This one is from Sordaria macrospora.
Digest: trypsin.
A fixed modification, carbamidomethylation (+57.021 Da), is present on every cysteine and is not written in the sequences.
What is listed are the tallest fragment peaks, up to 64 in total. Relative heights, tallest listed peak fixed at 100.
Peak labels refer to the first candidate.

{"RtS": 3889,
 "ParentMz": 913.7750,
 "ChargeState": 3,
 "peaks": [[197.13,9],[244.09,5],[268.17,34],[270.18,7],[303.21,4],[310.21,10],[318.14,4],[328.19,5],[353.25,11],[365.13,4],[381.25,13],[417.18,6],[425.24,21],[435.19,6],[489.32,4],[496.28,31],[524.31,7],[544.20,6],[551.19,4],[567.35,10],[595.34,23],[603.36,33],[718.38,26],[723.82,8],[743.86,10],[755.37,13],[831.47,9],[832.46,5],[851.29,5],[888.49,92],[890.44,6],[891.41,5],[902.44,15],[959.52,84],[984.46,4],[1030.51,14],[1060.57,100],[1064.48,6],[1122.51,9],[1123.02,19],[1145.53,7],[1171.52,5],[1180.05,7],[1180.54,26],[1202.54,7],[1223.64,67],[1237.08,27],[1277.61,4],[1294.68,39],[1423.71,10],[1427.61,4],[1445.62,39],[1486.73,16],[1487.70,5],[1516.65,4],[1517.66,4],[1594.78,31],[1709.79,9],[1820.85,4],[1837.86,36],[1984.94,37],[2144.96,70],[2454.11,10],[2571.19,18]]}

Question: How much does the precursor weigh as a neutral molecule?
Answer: 2738.303 Da = 3 × (m/z − 1.00728).

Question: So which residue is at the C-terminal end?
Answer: It is arginine (R).

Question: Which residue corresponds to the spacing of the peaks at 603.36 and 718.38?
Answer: The gap equals 115.02 and corresponds to aspartate (D), which has a residue mass of 115.03.

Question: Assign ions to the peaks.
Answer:
- 303.21: y2
- 489.32: y4
- 603.36: y5
- 718.38: y6
- 831.47: y7
- 888.49: y8
- 959.52: y9
- 1060.57: y10
- 1223.64: y11
- 1294.68: y12
- 1423.71: y13
- 1594.78: y15
- 1837.86: y18
- 1984.94: y19
- 2144.96: y20
- 2571.19: y24
- 268.17: b3
- 381.25: b4
- 496.28: b5
- 595.34: b6
- 755.37: b7
- 902.44: b8
- 1030.51: b10
- 1145.53: b11
- 1202.54: b12
- 1820.85: y18-NH3
- 984.46: y19-NH3²⁺
- 1064.48: y20-NH3²⁺
- 1171.52: y22-NH3²⁺
- 1277.61: y24-NH3²⁺
- 1427.61: b14-H2O
- 353.25: a4
- 567.35: a6
- 197.13: PV internal
- 244.09: NE internal
- 310.21: PVL internal
- 328.19: VLD internal
- 365.13: CFG internal
- 425.24: PVLD internal
- 524.31: PVLDV internal

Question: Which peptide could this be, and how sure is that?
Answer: APVLDVCFGAN[+0.9840]GNEAYTAGLDNSVKR [highly likely, 95%]

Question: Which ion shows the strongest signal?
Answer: The peak at m/z 1060.57 is y10: the last 10 residues (TAGLDNSVKR), charge 1+.

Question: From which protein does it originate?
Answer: Mitotic checkpoint protein BUB3 (SMACR_04766, A0A8S9A0V2), residues 61 to 86.

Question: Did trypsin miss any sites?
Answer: 1 skipped, after K25.